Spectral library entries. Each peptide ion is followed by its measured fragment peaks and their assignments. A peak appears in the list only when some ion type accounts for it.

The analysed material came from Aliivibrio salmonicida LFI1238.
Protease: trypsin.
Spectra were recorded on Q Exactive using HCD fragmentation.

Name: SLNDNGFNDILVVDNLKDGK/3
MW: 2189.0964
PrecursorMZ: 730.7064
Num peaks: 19
173.128 100 a2
183.113 7 b2-H2O
200.139 11 internal LN-CO
201.123 35 b2
204.134 16 y2
228.134 46 internal LN
229.118 6 internal DI
230.077 21 internal ND
319.161 13 y3
329.145 6 internal VDN
343.161 11 internal LND
434.166 8 internal DNGF
447.256 13 y4
674.383 14 y6
789.409 22 y7
888.478 33 y8
987.547 26 y9
1100.630 28 y10
1213.718 6 y11
Assignment confidence: 99%

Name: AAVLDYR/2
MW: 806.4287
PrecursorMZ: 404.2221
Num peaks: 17
72.081 100 imm(V)
86.097 44 imm(L/I)
115.087 42 a2
136.076 7 imm(Y)
143.082 33 b2
143.118 8 internal AV-CO
158.092 2 y1-NH3
171.113 4 internal AV
175.119 8 y1
185.165 12 internal VL-CO
213.160 3 internal VL
242.150 8 b3
321.156 4 y2-NH3
338.182 60 y2
453.209 13 y3
566.293 14 y4
665.361 6 y5
Assignment confidence: 99%

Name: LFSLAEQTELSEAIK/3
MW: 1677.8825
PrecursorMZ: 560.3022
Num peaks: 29
120.081 100 imm(F)
129.102 19 y1-H2O
130.086 17 y1-NH3
147.113 37 y1
157.133 16 internal LA-CO
173.092 12 internal AE-CO
173.128 52 internal SL-CO
185.128 15 internal LA
201.087 32 internal AE
201.123 49 internal SL
203.103 9 internal TE-CO
217.082 15 internal SE
231.097 14 internal TE
233.165 95 a2
254.150 10 internal SLA-H2O
260.197 23 y2
261.160 35 b2
272.160 26 internal SLA
288.119 36 internal SEA
330.181 29 b3-H2O
331.234 22 y3
348.191 20 b3
401.201 25 internal SLAE
443.266 10 b4-H2O
460.277 12 y4
547.309 57 y5
660.392 60 y6
789.434 34 y7
890.481 31 y8
Assignment confidence: 99%

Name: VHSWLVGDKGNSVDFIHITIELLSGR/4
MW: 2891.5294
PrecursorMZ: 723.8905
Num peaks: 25
201.123 11 internal LS
209.140 18 a2
215.139 13 internal IT
223.155 11 internal IH-CO
225.098 12 internal HS
237.134 97 b2
243.134 10 internal IE
246.124 10 internal SW-CO
251.150 13 internal IH
274.118 29 internal SW
306.156 13 b3-H2O
319.172 11 y3
324.167 19 b3
387.203 16 internal SWL
432.257 15 y4
545.341 23 y5
569.833 19 y10²⁺
623.330 17 b5
674.383 29 y6
787.468 25 y7
821.406 9 b15²⁺
888.515 100 y8
936.004 11 y17²⁺
1001.600 48 y9
1138.658 29 y10
Assignment confidence: 99%